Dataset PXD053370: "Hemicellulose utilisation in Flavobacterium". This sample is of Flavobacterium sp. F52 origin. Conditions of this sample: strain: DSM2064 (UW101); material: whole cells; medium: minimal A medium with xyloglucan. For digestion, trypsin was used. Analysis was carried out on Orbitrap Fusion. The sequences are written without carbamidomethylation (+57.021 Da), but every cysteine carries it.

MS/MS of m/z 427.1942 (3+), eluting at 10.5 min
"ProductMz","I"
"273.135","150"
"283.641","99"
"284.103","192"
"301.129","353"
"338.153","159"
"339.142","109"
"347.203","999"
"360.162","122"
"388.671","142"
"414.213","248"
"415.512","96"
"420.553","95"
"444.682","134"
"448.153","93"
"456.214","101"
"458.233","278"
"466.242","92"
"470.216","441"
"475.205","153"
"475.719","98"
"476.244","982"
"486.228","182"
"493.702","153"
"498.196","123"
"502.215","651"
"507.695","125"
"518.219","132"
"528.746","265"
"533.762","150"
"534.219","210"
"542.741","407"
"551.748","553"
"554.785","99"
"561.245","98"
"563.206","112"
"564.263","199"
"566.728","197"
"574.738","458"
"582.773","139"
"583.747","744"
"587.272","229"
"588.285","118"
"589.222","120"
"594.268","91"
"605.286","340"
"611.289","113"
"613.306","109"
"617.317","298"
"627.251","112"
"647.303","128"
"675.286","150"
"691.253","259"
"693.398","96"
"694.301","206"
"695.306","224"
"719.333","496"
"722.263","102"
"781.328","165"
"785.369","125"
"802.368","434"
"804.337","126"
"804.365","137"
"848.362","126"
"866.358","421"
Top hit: IYHM(+15.99)NEEATR - almost certain
Modified residues: oxidation on M4
Monoisotopic mass: 1278.5663 Da
Precursor error: -4.3 ppm
Explained intensity: 59%
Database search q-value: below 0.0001
Observed mass: 1278.561 Da
Stretches of unproven order: A8-R10
Peak assignments: 347.203 (y3) | 476.244 (y4) | 583.747 (y9++) | 502.215 (y8++) | 551.748 (y9-CH4SO++) | 719.333 (y6) | 574.738 (y9-H2O++) | 470.216 (y8-CH4SO++) | 802.368 (y7-CH4SO) | 866.358 (y7) | 301.129 (internal YH) | 605.286 (y5) | 458.233 (y4-H2O) | 414.213 (b3) | 587.272 (y5-H2O) | 338.153 (b5++) | 493.702 (b8-H2O++) | 273.135 (internal YH-CO) | 675.286 (b5) | 804.337 (b6) | 848.362 (y7-H2O) | 611.289 (b5-CH4SO) | 561.245 (b4)